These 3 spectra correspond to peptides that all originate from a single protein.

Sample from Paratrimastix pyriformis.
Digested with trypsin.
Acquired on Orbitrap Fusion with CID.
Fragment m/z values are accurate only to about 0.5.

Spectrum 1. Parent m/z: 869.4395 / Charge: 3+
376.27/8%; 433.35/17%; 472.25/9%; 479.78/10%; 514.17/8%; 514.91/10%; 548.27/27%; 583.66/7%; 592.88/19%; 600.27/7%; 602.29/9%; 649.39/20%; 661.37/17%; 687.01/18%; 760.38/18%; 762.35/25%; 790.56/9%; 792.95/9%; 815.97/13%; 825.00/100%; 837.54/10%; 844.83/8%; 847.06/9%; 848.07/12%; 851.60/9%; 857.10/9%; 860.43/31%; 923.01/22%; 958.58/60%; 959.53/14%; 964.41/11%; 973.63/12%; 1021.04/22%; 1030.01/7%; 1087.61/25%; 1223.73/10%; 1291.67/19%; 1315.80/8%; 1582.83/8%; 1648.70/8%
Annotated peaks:
376.27,y1
433.35,y2
548.27,y3
661.37,y4
762.35,y5
958.58,y7
479.78,y7++
1087.61,y8
1291.67,y10
514.91,b6++
687.01,b10++
760.38,b11++
1648.70,b12
825.00,b12++
923.01,b14++
973.63,b15++
1030.01,b16++
649.39,b9-H2O++
815.97,b12-H2O++
964.41,b15-H2O++
1021.04,b16-H2O++
959.53,y7 isotope
Putative IDs:
- [+229.1629]-C[+57.0215]HLIDC[+57.0215]SSIGM[+15.9949]EPVTIDGK[+229.1629] (0.99)

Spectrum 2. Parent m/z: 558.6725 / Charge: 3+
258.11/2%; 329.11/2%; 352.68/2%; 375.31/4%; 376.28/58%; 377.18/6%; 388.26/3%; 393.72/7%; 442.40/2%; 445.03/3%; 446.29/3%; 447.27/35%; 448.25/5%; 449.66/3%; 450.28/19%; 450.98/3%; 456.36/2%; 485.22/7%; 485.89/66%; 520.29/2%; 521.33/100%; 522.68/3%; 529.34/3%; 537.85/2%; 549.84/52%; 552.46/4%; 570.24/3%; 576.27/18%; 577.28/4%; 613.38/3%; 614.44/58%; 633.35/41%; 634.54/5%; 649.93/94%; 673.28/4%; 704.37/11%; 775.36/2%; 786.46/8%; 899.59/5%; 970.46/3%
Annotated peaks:
376.28,y1
447.27,y2
576.27,y3
633.35,y4
704.37,y5
352.68,y5++
775.36,y6
388.26,y6++
673.28,b4
786.46,b5
899.59,b6
450.28,b6++
970.46,b7
485.89,b7++
521.33,b8++
549.84,b9++
614.44,b10++
649.93,b11++
377.18,y1 isotope
448.25,y2 isotope
577.28,y3 isotope
634.54,y4 isotope
Putative IDs:
- [+229.1629]-C[+57.0215]VAIIIAAGEAK[+229.1629] (0.99)

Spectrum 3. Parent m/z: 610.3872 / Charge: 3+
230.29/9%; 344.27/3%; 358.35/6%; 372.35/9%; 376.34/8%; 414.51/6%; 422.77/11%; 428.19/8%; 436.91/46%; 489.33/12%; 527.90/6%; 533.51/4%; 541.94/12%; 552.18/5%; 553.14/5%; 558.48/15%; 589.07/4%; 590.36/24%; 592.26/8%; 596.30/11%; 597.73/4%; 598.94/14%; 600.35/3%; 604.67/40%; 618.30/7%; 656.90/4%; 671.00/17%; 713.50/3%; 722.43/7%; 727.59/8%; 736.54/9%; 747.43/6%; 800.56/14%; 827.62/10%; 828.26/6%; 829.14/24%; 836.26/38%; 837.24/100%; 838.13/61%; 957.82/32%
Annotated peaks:
376.34,y1
489.33,y2
618.30,y3
747.43,y4
957.82,y6
722.43,y8++
372.35,b2++
436.91,b3++
541.94,b5++
671.00,b7++
727.59,b8++
600.35,y3-H2O
713.50,y8-H2O++
604.67,precursor-H2O+++
Putative IDs:
- [+229.1629]-RK[+229.1629]EPLEELK[+229.1629] (0.99)

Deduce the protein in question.
Glucosamine-6-phosphate deaminase (PAPYR_5649, A0ABQ8UHG3).

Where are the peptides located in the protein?
CHLIDCSSIGMEPVTIDGK (141-159), CVAIIIAAGEAK (283-294), RKEPLEELK (389-397).

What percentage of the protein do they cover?
A total of 40 of 822 residues (5%).